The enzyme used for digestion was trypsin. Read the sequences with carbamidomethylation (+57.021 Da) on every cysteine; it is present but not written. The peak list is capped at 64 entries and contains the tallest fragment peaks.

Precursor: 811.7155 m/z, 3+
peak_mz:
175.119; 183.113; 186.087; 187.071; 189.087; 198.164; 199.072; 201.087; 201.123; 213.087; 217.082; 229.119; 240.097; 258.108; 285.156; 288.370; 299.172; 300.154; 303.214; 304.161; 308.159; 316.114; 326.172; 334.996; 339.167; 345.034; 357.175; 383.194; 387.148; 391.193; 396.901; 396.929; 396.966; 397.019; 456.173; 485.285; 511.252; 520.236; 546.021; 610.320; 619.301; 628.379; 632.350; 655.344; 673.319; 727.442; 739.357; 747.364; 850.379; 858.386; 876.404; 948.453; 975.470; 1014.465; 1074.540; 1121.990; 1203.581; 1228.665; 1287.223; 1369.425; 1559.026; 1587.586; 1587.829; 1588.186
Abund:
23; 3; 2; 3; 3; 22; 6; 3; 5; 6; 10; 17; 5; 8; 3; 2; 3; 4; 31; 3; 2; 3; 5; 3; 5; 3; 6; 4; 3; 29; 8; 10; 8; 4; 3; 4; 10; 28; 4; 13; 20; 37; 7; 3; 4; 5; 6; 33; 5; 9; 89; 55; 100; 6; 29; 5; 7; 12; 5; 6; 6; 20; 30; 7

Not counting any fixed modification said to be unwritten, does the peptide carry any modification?
Negative.

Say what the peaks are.
175.119 → y1
304.161 → y2
391.193 → y3
520.236 → y4
619.301 → y5
747.364 → y6
876.404 → y7
975.470 → y8
1074.540 → y9
1203.581 → y10
1014.465 → b10
858.386 → y7-H2O
213.087 → b2-H2O
326.172 → b3-H2O
383.194 → b4-H2O
511.252 → b5-H2O
610.320 → b6-H2O
739.357 → b7-H2O
186.087 → int(GQ)
187.071 → int(AD)
189.087 → int(ES-CO)
199.072 → int(ES-H2O)
201.087 → int(EA)
201.123 → int(VE-CO)
217.082 → int(ES)
229.119 → int(VE)
240.097 → int(EQ-H2O)
258.108 → int(EQ)
285.156 → int(GQV)
299.172 → int(LGQ)
300.154 → int(VEA)
316.114 → int(EAD)
339.167 → int(QVE-H2O)
357.175 → int(QVE)
387.148 → int(EADA)

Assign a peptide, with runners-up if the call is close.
{"ETLGQVEADAESEVVEQVESER": "very high"}

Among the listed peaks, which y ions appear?
y1, y2, y3, y4, y5, y6, y7, y8, y9 and y10.

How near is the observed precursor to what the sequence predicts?
The expected m/z is 811.7136, making the error +2.3 ppm.